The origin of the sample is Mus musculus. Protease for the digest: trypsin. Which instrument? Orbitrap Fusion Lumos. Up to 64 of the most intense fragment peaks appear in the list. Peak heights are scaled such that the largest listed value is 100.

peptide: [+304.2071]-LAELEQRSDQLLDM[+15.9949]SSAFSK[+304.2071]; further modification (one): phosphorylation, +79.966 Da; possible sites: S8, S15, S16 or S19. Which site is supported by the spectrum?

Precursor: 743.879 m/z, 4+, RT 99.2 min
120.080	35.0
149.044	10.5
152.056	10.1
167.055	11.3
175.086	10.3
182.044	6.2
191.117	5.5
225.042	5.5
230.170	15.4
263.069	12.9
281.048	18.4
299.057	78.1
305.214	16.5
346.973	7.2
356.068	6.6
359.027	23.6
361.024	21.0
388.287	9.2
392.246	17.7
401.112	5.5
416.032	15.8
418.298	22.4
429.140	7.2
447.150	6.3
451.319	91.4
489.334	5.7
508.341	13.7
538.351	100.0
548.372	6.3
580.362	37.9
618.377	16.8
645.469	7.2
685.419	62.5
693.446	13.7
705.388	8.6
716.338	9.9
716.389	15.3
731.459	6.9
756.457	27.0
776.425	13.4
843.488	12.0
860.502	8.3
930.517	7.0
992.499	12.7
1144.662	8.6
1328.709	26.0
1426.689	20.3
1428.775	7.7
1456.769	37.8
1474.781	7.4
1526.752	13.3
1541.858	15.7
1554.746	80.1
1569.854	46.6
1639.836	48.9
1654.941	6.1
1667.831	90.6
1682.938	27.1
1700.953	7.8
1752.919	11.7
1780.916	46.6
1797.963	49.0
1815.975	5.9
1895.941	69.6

The fragment evidence, b10 at 1554.746, b11 at 1667.831 and b13 at 1895.941, agrees with S8 but not with S15. Fits S8, not S16: b10 at 1554.746, b11 at 1667.831 and b13 at 1895.941. The ions y2 at 538.351, b10 at 1554.746 and b11 at 1667.831 fit S8 and not S19. The modified residue is S8: [+304.2071]-LAELEQRS[+79.9663]DQLLDM[+15.9949]SSAFSK[+304.2071].

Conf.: near certain, 99%
Ion assignments: y1 at 451.319 | y2 at 538.351 | y3 at 685.419 | y4 at 756.457 | y5 at 843.488 | y6 at 930.517 | b1 at 418.298 | b2 at 489.334 | b3 at 618.377 | b4 at 731.459 | b5 at 860.502 | b7 at 1144.662 | b9 at 1426.689 | b10 at 1554.746 | b11 at 1667.831 | b12 at 1780.916 | b13 at 1895.941 | b9-98 at 1328.709 | b10-98 at 1456.769 | b11-98 at 1569.854 | b12-98 at 1682.938 | b13-98 at 1797.963 | a10 at 1526.752 | a11 at 1639.836 | a12 at 1752.919 | DM[+15.9949] internal at 263.069 | imm(F) at 120.080 | whole tag at 305.214